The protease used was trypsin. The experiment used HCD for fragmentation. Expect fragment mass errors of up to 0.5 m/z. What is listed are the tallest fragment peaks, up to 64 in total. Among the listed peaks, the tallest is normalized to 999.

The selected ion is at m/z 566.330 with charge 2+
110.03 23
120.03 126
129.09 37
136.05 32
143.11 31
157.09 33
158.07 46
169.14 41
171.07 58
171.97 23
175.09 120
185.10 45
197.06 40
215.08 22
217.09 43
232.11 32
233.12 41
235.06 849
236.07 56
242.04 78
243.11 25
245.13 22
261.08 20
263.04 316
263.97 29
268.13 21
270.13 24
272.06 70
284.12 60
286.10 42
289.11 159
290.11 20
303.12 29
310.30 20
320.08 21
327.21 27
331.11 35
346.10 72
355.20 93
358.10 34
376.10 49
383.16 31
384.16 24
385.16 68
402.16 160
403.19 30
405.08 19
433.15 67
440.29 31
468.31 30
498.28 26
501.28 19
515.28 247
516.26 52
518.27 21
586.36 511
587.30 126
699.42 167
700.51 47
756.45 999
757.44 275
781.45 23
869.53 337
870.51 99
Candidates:
  DFLGLALLGGR (confidence 0.99)
Formula: C52H86N14O14 | Monoisotopic mass: 1130.6448 Da | Intensity explained: 80% | Cleavages seen: 9 of 10
Peak annotations:
m/z 120.03: F immonium
m/z 157.09: y1-H2O
m/z 158.07: y1-NH3
m/z 175.09: y1
m/z 215.08: y2-NH3
m/z 232.11: y2
m/z 235.06: a2
m/z 245.13: b2-H2O
m/z 263.04: b2
m/z 272.06: y3-NH3
m/z 289.11: y3
m/z 358.10: b3-H2O
m/z 376.10: b3
m/z 385.16: y4-NH3
m/z 402.16: y4
m/z 403.19: y4 isotope
m/z 405.08: a4
m/z 433.15: b4
m/z 498.28: y5-NH3
m/z 515.28: y5
m/z 516.26: y5 isotope
m/z 518.27: a5
m/z 586.36: y6
m/z 587.30: y6 isotope
m/z 699.42: y7
m/z 700.51: y7 isotope
m/z 756.45: y8
m/z 757.44: y8 isotope
m/z 869.53: y9
m/z 870.51: y9 isotope